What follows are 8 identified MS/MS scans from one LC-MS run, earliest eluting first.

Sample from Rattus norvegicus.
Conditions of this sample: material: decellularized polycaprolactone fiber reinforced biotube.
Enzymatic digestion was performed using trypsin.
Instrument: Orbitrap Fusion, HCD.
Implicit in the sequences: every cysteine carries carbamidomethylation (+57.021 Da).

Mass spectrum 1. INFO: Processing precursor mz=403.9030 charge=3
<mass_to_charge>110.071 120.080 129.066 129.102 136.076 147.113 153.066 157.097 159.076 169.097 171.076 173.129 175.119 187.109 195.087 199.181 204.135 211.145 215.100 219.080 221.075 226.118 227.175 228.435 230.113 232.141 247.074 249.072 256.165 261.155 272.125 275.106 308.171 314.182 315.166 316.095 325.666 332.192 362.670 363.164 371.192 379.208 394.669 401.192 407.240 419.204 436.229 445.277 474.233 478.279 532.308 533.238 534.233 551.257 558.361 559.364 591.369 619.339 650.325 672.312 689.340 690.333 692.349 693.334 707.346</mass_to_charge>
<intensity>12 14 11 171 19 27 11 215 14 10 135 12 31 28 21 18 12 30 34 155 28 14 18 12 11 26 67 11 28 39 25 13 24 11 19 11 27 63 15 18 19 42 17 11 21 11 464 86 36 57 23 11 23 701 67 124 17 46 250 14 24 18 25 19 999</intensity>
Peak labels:
* 110.071 = imm. H
* 129.102 = y(1)-H2O
* 147.113 = y(1)
* 187.109 = y(2)-NH3
* 195.087 = b(2)
* 204.135 = y(2)
* 308.171 = b(3)
* 314.182 = y(3)-H2O
* 315.166 = y(3)-NH3
* 332.192 = y(3)
* 407.240 = b(4)
* 445.277 = y(4)
* 478.279 = b(5)
* 532.308 = y(5)
* 619.339 = y(6)
Peptide call: GHIVAISSIQGK
Estimated confidence: probable

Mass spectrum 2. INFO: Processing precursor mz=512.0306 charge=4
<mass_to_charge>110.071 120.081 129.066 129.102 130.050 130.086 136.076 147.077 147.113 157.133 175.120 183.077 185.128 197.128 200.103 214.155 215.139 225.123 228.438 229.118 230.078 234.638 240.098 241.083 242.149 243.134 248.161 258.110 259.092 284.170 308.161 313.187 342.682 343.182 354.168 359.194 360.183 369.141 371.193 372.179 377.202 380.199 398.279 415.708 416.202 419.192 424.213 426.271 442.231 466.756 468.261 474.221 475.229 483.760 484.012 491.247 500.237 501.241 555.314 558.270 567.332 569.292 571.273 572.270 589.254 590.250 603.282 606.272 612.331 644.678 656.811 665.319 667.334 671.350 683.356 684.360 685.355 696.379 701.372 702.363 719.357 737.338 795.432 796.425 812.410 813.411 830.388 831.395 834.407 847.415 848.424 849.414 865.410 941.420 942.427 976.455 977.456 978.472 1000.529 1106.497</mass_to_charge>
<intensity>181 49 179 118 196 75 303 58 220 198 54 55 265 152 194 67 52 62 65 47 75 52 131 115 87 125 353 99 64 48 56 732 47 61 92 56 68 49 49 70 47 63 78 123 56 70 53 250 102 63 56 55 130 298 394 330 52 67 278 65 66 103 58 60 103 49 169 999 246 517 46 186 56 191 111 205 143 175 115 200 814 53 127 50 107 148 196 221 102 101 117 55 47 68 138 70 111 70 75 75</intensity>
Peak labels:
* 110.071 = imm. H
* 136.076 = imm. Y
* 175.120 = y(1)
* 234.638 = y(4)++
* 284.170 = y(5)++
* 308.161 = b(3)-NH3
* 466.756 = y(8)++
* 468.261 = y(4)
* 483.760 = y(17)++++
* 484.012 = y(17)++++ 13C
* 567.332 = y(5)
* 612.331 = y(16)+++
* 644.678 = y(17)+++
* 696.379 = y(6)
* 795.432 = y(7)
Peptide call: LPNLRPGTTYHVEVHGVR
Estimated confidence: probable
Likely also present: IAQLEEQLDNETK/3 at m/z 510.93, with y(1) 147.113, b(2) 185.128, y(2) 248.161, b(3) 313.187, y(3) 377.202, b(4) 426.271, y(4) 491.247, b(5) 555.314, y(5) 606.272, b(6) 684.360, y(6) 719.357, b(7) 812.410, y(7) 847.415, y(8) 976.455

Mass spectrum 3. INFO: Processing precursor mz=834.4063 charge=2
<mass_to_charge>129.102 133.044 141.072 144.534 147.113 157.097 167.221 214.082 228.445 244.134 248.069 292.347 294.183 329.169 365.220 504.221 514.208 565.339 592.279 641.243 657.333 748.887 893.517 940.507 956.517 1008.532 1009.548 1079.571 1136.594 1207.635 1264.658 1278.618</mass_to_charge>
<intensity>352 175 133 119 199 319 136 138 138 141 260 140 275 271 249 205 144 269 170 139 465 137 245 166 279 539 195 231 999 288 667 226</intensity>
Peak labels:
* 129.102 = a(2)
* 133.044 = imm. C(cam)
* 147.113 = y(1)
* 157.097 = b(2)
* 244.134 = b(3)
* 248.069 = internal-SC
* 294.183 = y(2)
* 365.220 = y(3)
* 514.208 = b(6)-H2O
* 565.339 = y(5)
* 893.517 = y(8)
* 1008.532 = y(9)
* 1079.571 = y(10)
* 1136.594 = y(11)
* 1207.635 = y(12)
* 1264.658 = y(13)
Peptide call: GVSCGAGADTQVSLAFK
Estimated confidence: confident

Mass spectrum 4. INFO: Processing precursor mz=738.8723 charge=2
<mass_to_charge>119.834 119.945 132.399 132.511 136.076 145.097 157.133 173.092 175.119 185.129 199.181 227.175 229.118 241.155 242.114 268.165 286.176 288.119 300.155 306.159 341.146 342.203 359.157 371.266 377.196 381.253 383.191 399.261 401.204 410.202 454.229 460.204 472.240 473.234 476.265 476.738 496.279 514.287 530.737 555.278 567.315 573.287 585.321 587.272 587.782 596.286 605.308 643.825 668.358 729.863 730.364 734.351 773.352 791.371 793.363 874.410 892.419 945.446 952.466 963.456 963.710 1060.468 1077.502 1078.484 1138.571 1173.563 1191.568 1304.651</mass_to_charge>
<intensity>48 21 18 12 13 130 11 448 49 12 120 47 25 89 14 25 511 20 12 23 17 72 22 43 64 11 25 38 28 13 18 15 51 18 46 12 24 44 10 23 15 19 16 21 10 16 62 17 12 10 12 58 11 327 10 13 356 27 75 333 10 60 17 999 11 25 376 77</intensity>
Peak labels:
* 157.133 = a(2)
* 175.119 = y(1)
* 185.129 = b(2)
* 268.165 = b(3)-H2O
* 286.176 = b(3)
* 371.266 = a(4)
* 381.253 = b(4)-H2O
* 399.261 = b(4)
* 530.737 = y(8)-H2O++
* 596.286 = y(9)++
* 729.863 = prec-H2O++
* 730.364 = b(7)
* 1060.468 = y(8)-H2O
* 1078.484 = y(8)
* 1173.563 = y(9)-H2O
* 1191.568 = y(9)
Peptide call: AITLSEDEEWKR
Estimated confidence: probable

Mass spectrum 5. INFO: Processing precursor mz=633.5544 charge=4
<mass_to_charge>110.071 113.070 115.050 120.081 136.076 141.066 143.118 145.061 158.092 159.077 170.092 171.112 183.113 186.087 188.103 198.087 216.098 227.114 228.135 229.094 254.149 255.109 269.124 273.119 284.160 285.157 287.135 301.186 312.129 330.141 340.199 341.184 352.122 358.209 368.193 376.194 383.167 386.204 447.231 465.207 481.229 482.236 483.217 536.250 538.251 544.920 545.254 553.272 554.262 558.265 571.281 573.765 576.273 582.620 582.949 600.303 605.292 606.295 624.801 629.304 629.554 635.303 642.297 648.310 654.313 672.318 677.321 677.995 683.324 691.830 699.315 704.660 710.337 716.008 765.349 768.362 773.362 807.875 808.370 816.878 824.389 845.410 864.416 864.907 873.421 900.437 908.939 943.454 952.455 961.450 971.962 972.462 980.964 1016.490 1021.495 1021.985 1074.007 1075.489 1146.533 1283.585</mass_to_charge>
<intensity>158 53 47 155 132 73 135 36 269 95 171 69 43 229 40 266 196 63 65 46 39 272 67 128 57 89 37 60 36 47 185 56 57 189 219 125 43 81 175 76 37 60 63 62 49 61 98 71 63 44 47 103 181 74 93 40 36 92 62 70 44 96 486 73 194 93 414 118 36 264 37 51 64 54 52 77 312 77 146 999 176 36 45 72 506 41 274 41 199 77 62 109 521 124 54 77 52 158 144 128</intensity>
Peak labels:
* 110.071 = imm. H
* 115.050 = b(2)
* 120.081 = imm. F
* 136.076 = imm. Y
* 141.066 = internal-GT-H2O
* 143.118 = internal-GL-CO
* 145.061 = internal-GS
* 158.092 = y(1)-NH3
* 159.077 = internal-GT
* 171.112 = internal-GL
* 186.087 = internal-NA
* 188.103 = a(3)
* 198.087 = b(3)-H2O
* 216.098 = b(3)
* 228.135 = internal-LN
* 255.109 = b(4)-H2O
* 273.119 = b(4)
* 285.157 = internal-GLN
* 287.135 = internal-AGSA
* 330.141 = internal-NAGS
* 358.209 = a(5)
* 368.193 = b(5)-H2O
* 376.194 = y(4)
* 386.204 = b(5)
* 447.231 = y(5)
* 481.229 = y(9)++
* 482.236 = b(6)-H2O
* 483.217 = b(6)-NH3
* 538.251 = y(10)++
* 544.920 = y(15)+++
* 545.254 = y(15)+++ 13C
* 553.272 = b(7)-H2O
* 554.262 = b(7)-NH3
* 558.265 = y(6)-H2O
* 571.281 = b(7)
* 573.765 = y(11)++
* 576.273 = y(6)
* 582.620 = y(16)+++
* 582.949 = y(16)+++ 13C
* 606.295 = y(17)+++
* 629.304 = prec-NH3++++
* 629.554 = prec-NH3++++ 13C
* 635.303 = y(18)+++
* 642.297 = y(12)++
* 654.313 = y(19)+++
* 677.321 = y(7)
* 677.995 = y(20)+++
* 683.324 = y(13)-NH3++
* 691.830 = y(13)++
* 716.008 = y(21)+++
* 768.362 = b(10)-H2O
* 773.362 = y(14)++
* 807.875 = y(15)-H2O++
* 808.370 = y(15)-NH3++
* 816.878 = y(15)++
* 824.389 = y(8)
* 845.410 = b(18)-H2O++
* 864.416 = y(16)-H2O++
* 864.907 = y(16)-NH3++
* 873.421 = y(16)++
* 908.939 = y(17)++
* 952.455 = y(18)++
* 961.450 = y(9)
* 971.962 = y(19)-H2O++
* 972.462 = y(19)-NH3++
* 980.964 = y(19)++
* 1016.490 = y(20)++
* 1075.489 = y(10)
* 1146.533 = y(11)
* 1283.585 = y(12)
Peptide call: GGTGLNAGSALSYVHANHFTEAGGSR
Estimated confidence: confident

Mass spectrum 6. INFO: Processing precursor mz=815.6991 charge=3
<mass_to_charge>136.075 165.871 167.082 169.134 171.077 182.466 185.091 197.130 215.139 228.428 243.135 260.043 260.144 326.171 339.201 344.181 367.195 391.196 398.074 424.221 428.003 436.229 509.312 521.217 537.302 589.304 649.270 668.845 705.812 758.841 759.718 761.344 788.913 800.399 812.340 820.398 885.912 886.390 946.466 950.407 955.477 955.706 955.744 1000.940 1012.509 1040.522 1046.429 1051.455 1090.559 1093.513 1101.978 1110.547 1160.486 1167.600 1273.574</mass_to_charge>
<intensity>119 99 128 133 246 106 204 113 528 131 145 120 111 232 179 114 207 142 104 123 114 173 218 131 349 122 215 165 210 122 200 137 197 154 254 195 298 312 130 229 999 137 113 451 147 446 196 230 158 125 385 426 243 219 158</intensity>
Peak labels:
* 136.075 = imm. Y
* 215.139 = a(2)
* 243.135 = b(2)
* 326.171 = b(3)-H2O
* 344.181 = b(3)
* 436.229 = internal-HLNA
* 521.217 = y(4)
* 649.270 = y(5)
* 705.812 = y(11)++
* 761.344 = y(12)-NH3++
* 812.340 = y(6)
* 950.407 = y(15)++
* 1000.940 = y(16)++
* 1046.429 = y(8)
* 1051.455 = y(17)++
* 1101.978 = y(18)++
* 1160.486 = y(9)
* 1273.574 = y(10)
Peptide call: ELTTTEMTQHLNAYYQECGR
Estimated confidence: confident

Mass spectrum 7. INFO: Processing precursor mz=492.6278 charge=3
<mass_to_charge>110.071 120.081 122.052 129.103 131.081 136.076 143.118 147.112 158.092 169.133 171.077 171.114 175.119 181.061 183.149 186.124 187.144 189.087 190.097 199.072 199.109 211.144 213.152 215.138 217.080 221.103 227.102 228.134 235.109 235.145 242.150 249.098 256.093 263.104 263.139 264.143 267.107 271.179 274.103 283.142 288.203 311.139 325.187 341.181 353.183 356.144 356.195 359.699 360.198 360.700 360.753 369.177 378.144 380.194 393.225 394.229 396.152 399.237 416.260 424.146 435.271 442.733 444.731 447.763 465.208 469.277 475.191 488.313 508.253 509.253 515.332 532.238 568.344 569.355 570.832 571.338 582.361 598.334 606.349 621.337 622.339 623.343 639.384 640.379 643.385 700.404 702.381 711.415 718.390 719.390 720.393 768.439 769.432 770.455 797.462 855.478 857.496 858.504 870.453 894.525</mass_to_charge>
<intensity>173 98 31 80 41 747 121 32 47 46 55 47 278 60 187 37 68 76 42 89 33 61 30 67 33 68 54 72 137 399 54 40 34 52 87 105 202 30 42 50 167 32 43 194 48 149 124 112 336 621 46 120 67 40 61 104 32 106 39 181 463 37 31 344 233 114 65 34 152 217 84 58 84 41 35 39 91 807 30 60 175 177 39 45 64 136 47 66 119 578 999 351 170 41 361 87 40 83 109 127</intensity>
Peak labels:
* 158.092 = y(1)-NH3
* 175.119 = y(1)
* 228.134 = b(2)
* 271.179 = y(2)-NH3
* 288.203 = y(2)
* 356.195 = b(3)
* 399.237 = y(7)++
* 416.260 = y(3)
* 447.763 = y(8)++
* 469.277 = b(4)
* 515.332 = y(4)
* 582.361 = b(5)
* 643.385 = y(5)
* 700.404 = y(6)
* 797.462 = y(7)
* 894.525 = y(8)
Peptide call: VQQLLPPGQVQIR
Estimated confidence: confident

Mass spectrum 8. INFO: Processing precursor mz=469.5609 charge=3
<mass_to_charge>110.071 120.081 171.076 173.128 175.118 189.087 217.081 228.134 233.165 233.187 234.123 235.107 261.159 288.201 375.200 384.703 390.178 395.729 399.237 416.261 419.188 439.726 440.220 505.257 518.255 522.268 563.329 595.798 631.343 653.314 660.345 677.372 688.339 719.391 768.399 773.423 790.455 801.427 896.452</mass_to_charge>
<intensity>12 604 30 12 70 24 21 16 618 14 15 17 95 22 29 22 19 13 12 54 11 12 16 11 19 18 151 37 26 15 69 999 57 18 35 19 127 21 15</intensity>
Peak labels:
* 110.071 = imm. H
* 120.081 = imm. F
* 175.118 = y(1)
* 189.087 = a(2)
* 217.081 = b(2)
* 384.703 = y(6)++
* 419.188 = y(3)
* 439.726 = y(7)-H2O++
* 440.220 = y(7)-NH3++
* 518.255 = y(4)
* 522.268 = y(8)++
* 595.798 = y(9)++
* 631.343 = y(5)
* 653.314 = y(10)++
* 768.399 = y(6)
* 896.452 = y(7)
Peptide call: TDFFQHLVEDR
Estimated confidence: confident
Likely also present: FINFQLR/2 at m/z 469.27, with b(2) 261.159, y(2) 288.201, b(3) 375.200, y(3) 416.261, y(4) 563.329, y(5) 677.372, y(6) 790.455